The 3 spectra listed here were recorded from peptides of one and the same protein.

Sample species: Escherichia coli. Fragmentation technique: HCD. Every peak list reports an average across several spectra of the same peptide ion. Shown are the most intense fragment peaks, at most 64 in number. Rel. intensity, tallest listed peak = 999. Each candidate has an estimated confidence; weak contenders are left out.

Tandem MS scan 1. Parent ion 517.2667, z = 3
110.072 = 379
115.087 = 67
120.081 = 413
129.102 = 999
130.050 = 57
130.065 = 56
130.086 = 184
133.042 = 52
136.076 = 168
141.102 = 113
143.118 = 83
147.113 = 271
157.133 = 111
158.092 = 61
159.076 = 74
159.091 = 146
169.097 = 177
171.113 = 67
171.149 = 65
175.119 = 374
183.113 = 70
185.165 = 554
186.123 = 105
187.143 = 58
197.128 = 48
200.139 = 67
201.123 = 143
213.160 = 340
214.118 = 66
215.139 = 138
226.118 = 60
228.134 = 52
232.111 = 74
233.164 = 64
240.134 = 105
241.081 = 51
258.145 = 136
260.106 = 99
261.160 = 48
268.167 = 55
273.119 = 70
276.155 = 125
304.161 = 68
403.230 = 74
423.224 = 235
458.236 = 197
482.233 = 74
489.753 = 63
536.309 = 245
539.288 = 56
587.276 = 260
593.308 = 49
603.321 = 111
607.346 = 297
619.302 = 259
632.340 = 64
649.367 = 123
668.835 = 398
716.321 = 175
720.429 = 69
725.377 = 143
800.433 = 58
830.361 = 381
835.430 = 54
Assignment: DRSVEENLALFEK
Confidence in the match: 99%
Fragment matches: {"y_1": 147.113, "y_2": 276.155, "y_3": 423.224, "y_4": 536.309, "y_5": 607.346, "y_6": 720.429, "b_4": 458.236, "b_5": 587.276, "b_6": 716.321, "b_7": 830.361, "y_1-H2O": 129.102, "y_1-NH3": 130.086, "y_2-H2O": 258.145, "imm F": 120.081}

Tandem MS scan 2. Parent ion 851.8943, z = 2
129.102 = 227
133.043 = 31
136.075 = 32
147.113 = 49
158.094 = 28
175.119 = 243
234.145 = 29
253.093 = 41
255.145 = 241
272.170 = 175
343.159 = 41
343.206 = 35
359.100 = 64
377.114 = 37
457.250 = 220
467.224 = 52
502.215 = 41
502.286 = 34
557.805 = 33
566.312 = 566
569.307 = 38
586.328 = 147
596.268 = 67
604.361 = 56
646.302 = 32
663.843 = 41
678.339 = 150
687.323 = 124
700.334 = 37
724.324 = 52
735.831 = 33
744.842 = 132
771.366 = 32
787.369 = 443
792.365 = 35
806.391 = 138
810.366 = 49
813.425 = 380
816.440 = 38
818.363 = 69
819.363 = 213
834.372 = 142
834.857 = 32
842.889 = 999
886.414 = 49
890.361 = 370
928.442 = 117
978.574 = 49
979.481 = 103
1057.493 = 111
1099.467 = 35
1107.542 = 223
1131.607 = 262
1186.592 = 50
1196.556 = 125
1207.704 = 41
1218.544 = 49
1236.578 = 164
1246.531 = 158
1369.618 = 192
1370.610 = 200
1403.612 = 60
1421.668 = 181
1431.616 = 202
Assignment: ESC(+57.02)IREDLNENAPR
Confidence in the match: 99%
Fragment matches: {"y_1": 175.119, "y_2": 272.170, "y_3": 343.206, "y_4": 457.250, "y_6": 700.334, "y_7": 813.425, "y_8": 928.442, "y_9": 1057.493, "y_11^2+": 663.843, "y_13^2+": 787.369, "b_3": 377.114, "b_5": 646.302, "b_7": 890.361, "b_8^2+": 502.215, "b_10": 1246.531, "b_12": 1431.616, "y_1-NH3": 158.094, "y_2-NH3": 255.145, "y_10-NH3": 1196.556, "b_3-H2O": 359.100, "b_9-H2O": 1099.467, "a_10": 1218.544, "a_12": 1403.612, "precursor-H2O^2+": 842.889, "int DLN": 343.159, "imm C(cam)": 133.043}

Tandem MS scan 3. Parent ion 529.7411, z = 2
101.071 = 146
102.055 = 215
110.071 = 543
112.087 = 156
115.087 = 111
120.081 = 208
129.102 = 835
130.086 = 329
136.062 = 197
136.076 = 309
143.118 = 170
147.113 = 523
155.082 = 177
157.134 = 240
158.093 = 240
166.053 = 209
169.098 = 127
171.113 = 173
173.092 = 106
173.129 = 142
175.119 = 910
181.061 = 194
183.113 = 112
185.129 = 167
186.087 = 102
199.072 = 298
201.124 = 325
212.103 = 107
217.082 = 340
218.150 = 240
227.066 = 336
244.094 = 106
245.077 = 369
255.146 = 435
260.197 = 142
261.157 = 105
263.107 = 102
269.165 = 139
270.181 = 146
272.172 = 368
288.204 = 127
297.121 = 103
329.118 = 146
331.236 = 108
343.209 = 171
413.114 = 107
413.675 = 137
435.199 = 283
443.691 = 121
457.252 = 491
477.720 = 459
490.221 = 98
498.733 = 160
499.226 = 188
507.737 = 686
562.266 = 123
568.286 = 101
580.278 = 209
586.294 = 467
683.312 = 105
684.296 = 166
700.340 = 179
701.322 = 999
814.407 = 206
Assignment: EDLN(+0.98)ENAPR
Confidence in the match: 99%
Fragment matches: {"y_1": 175.119, "y_2": 272.172, "y_3": 343.209, "y_4": 457.252, "y_5": 586.294, "y_6": 701.322, "y_7": 814.407, "b_2": 245.077, "y_1-NH3": 158.093, "y_2-NH3": 255.146, "y_5-H2O": 568.286, "y_6-H2O": 683.312, "y_6-NH3": 684.296, "b_2-H2O": 227.066, "a_1": 102.055, "a_2": 217.082, "imm R-NH3": 112.087}

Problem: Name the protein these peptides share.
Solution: Glutamine--tRNA ligase (glnS, P00962).

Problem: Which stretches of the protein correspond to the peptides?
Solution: DRSVEENLALFEK (148-160), ESCIREDLNENAPR (329-342), EDLNENAPR (334-342).

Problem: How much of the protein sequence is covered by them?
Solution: Coverage 5% (27/554 residues).